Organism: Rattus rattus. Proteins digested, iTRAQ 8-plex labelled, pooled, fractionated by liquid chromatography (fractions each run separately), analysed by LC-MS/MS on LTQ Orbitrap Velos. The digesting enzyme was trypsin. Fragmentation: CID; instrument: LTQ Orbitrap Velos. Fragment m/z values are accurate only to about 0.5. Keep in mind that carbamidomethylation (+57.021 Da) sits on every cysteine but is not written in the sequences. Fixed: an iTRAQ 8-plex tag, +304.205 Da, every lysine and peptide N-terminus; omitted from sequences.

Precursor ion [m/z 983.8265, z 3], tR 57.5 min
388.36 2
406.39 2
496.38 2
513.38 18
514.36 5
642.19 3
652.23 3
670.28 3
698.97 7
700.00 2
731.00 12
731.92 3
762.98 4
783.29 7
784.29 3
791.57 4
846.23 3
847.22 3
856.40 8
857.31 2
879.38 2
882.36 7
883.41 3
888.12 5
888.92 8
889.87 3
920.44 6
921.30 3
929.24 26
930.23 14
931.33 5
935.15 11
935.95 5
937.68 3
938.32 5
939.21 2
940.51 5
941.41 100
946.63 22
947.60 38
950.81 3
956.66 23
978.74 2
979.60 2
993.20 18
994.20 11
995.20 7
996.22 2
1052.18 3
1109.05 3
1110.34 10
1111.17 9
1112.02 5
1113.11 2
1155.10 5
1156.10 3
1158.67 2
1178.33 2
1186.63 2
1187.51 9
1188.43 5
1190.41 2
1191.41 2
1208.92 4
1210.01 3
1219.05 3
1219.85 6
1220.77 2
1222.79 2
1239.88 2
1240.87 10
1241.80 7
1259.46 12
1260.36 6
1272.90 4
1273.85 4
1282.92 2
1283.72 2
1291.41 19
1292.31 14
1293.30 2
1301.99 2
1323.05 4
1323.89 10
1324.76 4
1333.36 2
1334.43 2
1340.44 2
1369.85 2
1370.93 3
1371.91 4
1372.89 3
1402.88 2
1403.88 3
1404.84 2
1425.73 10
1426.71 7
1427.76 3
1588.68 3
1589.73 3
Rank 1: TTYLVLDEADRM[+31.9898]LDMGFEPQIR (tentative, 60%); or TTYLVLDEADRMLDM[+31.9898]GFEPQIR (speculative, 30%)
Annotated peaks (best match):
- b13++, 929.24
- y4, 513.38
- b7, 1110.34
- b10, 1425.73
- b7 M+1, 1111.17
- y10-H2O, 1187.51
- y14++, 856.40
- b10 M+1, 1426.71
- b4, 783.29
- b5, 882.36
- y10-H2O M+1, 1188.43
- y4 M+1, 514.36
- y12++, 762.98
- b11++, 791.57
- b18++, 1219.05
- b5 M+1, 883.41
- b4 M+1, 784.29
- b3, 670.28
- y7, 846.23